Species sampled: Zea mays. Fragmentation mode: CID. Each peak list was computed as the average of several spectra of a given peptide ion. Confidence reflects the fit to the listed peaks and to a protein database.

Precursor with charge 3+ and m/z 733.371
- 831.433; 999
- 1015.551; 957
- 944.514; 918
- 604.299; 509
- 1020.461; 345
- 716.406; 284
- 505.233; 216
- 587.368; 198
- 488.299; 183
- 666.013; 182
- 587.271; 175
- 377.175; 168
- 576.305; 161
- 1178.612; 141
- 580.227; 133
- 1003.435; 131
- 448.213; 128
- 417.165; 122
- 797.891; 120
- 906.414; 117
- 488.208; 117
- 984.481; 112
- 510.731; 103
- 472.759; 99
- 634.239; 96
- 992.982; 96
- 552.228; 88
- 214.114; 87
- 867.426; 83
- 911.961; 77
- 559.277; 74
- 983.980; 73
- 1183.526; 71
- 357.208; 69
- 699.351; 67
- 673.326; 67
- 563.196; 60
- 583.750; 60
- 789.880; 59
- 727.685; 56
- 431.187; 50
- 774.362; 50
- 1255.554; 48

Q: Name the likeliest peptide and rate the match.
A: VNYAGVSTNNYALDEVLEVK
Probability: 99%

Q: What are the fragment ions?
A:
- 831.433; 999 [y7]
- 1015.551; 957 [y9]
- 944.514; 918 [y8]
- 604.299; 509 [b6]
- 1020.461; 345 [b10]
- 716.406; 284 [y6]
- 505.233; 216 [b5]
- 587.368; 198 [y5]
- 488.299; 183 [y4]
- 666.013; 182 [unassigned]
- 587.271; 175 [b6-NH3]
- 377.175; 168 [b3]
- 576.305; 161 [a6]
- 1178.612; 141 [y10]
- 580.227; 133 [unassigned]
- 1003.435; 131 [b10-NH3]
- 448.213; 128 [b4]
- 417.165; 122 [STNN internal]
- 797.891; 120 [y14(2+)]
- 906.414; 117 [b9]
- 488.208; 117 [b5-NH3]
- 984.481; 112 [y18-NH3(2+)]
- 510.731; 103 [unassigned]
- 472.759; 99 [y8(2+)]
- 634.239; 96 [unassigned]
- 992.982; 96 [y18(2+)]
- 552.228; 88 [unassigned]
- 214.114; 87 [b2]
- 867.426; 83 [y16-NH3(2+)]
- 911.961; 77 [unassigned]
- 559.277; 74 [unassigned]
- 983.980; 73 [y18-H2O(2+)]
- 1183.526; 71 [b11]
- 357.208; 69 [y3-H2O]
- 699.351; 67 [unassigned]
- 673.326; 67 [b7-H2O]
- 563.196; 60 [unassigned]
- 583.750; 60 [unassigned]
- 789.880; 59 [unassigned]
- 727.685; 56 [precursor-NH3(3+)]
- 431.187; 50 [b4-NH3]
- 774.362; 50 [b8-H2O]
- 1255.554; 48 [unassigned]

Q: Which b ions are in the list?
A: b2, b3, b4, b5, b6, b9, b10 and b11.

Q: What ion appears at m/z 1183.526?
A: The identity of the m/z 1183.526 peak is b11: the first 11 residues (VNYAGVSTNNY), charge 1+.

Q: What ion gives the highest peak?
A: The m/z 831.433 peak is y7, meaning the last 7 residues (DEVLEVK), charge 1+.